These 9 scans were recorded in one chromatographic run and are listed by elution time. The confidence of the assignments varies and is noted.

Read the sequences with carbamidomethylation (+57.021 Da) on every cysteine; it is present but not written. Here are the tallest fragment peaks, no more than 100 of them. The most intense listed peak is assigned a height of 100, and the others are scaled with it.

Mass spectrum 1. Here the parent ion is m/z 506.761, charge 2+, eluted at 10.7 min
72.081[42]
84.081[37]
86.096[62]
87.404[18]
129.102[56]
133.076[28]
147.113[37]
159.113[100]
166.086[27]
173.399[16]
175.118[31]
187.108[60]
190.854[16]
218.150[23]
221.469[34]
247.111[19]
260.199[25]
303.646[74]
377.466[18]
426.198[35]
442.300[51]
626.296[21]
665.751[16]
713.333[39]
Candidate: SVLSEGHQR - 75%
Ion assignments:
175.118: y1
626.296: y5
713.333: y6
187.108: b2
159.113: a2
72.081: immonium V
86.096: immonium L/I

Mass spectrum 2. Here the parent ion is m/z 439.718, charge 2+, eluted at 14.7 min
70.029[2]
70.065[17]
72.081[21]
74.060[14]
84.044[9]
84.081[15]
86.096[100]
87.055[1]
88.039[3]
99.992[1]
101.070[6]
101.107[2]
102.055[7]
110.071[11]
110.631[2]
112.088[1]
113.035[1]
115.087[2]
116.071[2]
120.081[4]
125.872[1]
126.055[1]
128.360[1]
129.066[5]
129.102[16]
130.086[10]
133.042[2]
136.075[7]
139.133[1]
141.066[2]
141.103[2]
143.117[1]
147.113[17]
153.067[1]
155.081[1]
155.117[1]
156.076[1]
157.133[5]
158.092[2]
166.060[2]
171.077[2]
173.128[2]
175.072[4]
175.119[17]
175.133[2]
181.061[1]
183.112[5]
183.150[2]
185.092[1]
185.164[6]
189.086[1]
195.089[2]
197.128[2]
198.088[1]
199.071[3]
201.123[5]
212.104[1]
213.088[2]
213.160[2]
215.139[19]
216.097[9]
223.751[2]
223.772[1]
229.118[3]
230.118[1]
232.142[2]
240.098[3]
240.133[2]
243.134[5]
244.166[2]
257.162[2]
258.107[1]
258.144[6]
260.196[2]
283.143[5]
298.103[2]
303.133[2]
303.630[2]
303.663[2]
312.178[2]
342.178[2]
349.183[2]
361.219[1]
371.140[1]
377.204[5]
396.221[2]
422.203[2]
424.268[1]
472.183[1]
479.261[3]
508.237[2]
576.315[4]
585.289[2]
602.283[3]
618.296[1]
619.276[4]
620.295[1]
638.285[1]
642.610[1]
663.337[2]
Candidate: TNSPGFQK - 30%; or LEQMTEK - 10%
The evidence is split between these peptides.
Ion assignments (first sequence):
147.113: y1
479.261: y4
240.133: y4^2
576.315: y5
663.337: y6
216.097: b2
303.133: b3
129.102: y1-H2O
130.086: y1-NH3
257.162: y2-H2O
258.144: y2-NH3
198.088: b2-H2O
199.071: b2-NH3
74.060: a1
70.065: immonium P
84.044: immonium Q-NH3
84.081: immonium K-NH3
87.055: immonium N
101.070: immonium Q
101.107: immonium K
120.081: immonium F

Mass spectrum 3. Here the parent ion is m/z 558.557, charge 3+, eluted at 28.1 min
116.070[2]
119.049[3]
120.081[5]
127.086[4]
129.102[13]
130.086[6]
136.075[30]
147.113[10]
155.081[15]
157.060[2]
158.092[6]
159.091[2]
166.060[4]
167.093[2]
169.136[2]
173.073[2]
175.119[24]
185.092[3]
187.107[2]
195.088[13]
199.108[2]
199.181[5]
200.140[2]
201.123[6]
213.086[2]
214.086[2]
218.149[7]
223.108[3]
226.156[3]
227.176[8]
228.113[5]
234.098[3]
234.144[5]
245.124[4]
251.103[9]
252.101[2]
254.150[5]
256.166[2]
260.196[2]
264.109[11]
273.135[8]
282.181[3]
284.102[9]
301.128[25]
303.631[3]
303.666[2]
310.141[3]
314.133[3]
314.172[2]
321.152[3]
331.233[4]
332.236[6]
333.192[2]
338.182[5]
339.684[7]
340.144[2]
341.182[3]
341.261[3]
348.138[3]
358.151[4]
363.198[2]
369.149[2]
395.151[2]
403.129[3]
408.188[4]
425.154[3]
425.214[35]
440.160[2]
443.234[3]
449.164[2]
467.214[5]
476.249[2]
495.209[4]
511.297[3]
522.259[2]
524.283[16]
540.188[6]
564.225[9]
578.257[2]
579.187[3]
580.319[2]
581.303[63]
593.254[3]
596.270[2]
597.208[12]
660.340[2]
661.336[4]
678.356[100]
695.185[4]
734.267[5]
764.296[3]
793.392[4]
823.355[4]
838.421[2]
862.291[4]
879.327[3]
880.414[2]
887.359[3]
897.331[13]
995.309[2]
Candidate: unknown

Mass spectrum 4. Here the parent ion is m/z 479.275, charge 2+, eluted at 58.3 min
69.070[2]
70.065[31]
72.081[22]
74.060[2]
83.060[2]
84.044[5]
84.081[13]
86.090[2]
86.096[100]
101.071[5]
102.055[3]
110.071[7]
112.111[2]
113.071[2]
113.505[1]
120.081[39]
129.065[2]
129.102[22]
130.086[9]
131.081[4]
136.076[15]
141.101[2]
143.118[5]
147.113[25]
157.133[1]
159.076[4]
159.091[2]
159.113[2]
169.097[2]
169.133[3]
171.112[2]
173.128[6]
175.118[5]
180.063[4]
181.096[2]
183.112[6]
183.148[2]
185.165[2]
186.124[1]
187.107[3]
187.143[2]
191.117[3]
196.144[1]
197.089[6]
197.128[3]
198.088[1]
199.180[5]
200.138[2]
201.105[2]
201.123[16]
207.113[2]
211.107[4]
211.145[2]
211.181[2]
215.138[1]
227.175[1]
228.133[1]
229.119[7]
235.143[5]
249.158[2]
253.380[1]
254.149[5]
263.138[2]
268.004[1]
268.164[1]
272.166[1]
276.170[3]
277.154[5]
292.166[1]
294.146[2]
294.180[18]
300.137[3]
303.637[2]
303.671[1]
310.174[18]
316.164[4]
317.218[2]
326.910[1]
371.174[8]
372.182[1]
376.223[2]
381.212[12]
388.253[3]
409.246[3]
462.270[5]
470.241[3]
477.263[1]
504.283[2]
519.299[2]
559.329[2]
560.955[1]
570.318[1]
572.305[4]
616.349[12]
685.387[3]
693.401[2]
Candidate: EVIPMAAVK - 85%
Ion assignments:
147.113: y1
317.218: y3
388.253: y4
519.299: y5
616.349: y6
229.119: b2
129.102: y1-H2O
130.086: y1-NH3
211.107: b2-H2O
102.055: a1
201.123: a2
143.118: AV-CO internal
171.112: AV internal
183.148: IP-CO internal
211.145: IP internal
300.137: PMA internal
371.174: PMAA internal
470.241: PMAAV internal
70.065: immonium P
72.081: immonium V
84.044: immonium E-H2O
84.081: immonium K-NH3
86.096: immonium L/I

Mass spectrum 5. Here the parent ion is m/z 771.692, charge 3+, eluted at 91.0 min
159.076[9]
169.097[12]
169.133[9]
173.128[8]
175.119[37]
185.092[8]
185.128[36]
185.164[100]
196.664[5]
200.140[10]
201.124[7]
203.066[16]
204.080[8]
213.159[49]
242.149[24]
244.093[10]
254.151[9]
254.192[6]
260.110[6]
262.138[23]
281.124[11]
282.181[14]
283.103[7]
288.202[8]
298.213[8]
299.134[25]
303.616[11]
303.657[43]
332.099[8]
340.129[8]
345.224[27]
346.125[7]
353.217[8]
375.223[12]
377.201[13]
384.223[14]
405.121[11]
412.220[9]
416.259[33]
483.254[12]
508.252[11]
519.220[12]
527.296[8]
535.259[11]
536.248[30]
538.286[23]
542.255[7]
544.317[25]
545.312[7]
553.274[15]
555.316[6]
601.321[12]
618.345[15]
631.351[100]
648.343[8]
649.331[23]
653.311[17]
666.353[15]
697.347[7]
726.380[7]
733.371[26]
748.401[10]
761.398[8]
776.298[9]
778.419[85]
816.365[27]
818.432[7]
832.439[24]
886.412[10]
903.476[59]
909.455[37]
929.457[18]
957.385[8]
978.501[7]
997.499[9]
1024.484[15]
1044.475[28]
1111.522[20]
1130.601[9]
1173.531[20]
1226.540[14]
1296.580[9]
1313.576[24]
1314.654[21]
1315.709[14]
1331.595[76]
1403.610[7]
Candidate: no reliable match
Seems to contain ions of: QGNGPVLVCAPSNIAVDQLTEK (3+, m/z 770.73): y3 377.201, b6 553.274, y5 618.345, b7 666.353, y6 733.371, y7 832.439, y8 903.476, y10 1130.601

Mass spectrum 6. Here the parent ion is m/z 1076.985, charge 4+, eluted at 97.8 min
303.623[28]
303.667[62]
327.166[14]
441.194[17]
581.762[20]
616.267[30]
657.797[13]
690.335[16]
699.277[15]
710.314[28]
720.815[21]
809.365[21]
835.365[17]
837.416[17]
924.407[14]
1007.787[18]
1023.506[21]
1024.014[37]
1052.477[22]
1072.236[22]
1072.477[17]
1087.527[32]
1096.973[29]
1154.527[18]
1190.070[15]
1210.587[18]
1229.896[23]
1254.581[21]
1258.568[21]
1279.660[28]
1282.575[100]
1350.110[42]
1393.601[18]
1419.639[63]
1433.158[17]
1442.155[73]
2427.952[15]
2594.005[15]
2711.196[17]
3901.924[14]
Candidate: unknown

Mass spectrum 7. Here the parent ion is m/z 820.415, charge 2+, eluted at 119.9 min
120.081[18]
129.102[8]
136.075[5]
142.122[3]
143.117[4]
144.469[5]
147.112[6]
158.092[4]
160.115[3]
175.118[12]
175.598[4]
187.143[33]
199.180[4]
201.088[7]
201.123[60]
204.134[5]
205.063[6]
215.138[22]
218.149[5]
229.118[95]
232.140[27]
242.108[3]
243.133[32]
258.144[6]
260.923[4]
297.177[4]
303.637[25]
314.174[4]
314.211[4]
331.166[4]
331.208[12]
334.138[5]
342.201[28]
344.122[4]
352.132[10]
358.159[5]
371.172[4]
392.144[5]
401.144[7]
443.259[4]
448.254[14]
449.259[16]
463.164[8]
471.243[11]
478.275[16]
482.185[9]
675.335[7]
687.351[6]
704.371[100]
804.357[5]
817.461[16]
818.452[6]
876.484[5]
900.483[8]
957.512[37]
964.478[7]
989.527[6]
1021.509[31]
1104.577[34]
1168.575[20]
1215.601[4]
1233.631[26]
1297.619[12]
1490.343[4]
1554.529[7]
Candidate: no reliable match

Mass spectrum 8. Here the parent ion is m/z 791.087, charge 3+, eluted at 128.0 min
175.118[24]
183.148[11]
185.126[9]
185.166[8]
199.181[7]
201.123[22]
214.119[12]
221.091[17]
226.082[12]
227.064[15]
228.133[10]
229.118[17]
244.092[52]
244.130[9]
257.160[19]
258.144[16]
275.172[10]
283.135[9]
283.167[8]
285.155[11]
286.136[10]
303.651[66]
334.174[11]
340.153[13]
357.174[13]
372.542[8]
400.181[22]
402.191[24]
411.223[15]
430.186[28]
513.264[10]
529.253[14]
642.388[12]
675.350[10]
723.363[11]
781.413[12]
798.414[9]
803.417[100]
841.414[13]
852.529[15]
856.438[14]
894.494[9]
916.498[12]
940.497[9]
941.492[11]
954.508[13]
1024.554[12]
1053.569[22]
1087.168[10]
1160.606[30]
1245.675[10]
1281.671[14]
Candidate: not identified

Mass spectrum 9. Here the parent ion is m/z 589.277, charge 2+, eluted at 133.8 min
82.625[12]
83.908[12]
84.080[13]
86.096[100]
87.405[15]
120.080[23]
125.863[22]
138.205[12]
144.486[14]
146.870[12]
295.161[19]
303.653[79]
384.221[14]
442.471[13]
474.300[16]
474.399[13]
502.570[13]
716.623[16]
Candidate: unidentified

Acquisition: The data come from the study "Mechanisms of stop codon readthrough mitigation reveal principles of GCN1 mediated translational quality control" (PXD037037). Species in the dataset: Caenorhabditis elegans and Homo sapiens. Worm lysates were used for GFP-Trap or UV-crosslinked biotinylated-probe mRNA pull-down. Bound proteins were digested on-bead with the iST kit (trypsin) and measured label-free on a Q Exactive HF. Digested with trypsin. For these measurements the instrument was Q Exactive HF and fragmentation was done by HCD.